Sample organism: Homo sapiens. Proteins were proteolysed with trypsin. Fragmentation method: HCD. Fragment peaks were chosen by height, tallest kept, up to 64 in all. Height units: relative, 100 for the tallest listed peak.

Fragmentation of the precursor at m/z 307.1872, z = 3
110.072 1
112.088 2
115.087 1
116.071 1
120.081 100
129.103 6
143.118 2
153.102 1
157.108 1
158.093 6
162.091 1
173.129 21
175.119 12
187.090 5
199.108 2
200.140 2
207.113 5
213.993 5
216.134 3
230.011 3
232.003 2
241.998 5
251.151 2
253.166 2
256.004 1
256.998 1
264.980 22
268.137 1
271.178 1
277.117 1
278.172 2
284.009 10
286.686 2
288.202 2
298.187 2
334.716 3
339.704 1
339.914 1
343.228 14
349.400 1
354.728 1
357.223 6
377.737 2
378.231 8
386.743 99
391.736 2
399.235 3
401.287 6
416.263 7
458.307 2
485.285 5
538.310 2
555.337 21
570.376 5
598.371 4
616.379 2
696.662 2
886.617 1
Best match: FSIRQIR
Reliability: 99%
Other candidates: none
Modified residues: none | Calculated monoisotopic mass: 918.5399 Da | Matched intensity: 69% | Cleavages seen: 6 of 6 | Protein match: Serine/threonine-protein kinase STK11 (STK11, Q15831) | Residues: 298-304 | Protein's organism: Homo sapiens | Order taken from the database: none
Peak labels: y1 = 175.119; y2 = 288.202; y3 = 416.263; y4++ = 286.686; y5++ = 343.228; y6++ = 386.743; y1-H2O = 157.108; y1-NH3 = 158.093; y2-NH3 = 271.178; y3-NH3 = 399.235; y4-NH3 = 555.337; y4-NH3++ = 278.172; y5-NH3++ = 334.716; y6-H2O++ = 377.737; y6-NH3++ = 378.231; a2 = 207.113; int(SIR) = 357.223; int(SIRQ) = 485.285; immonium R-NH3 = 112.088; immonium F = 120.081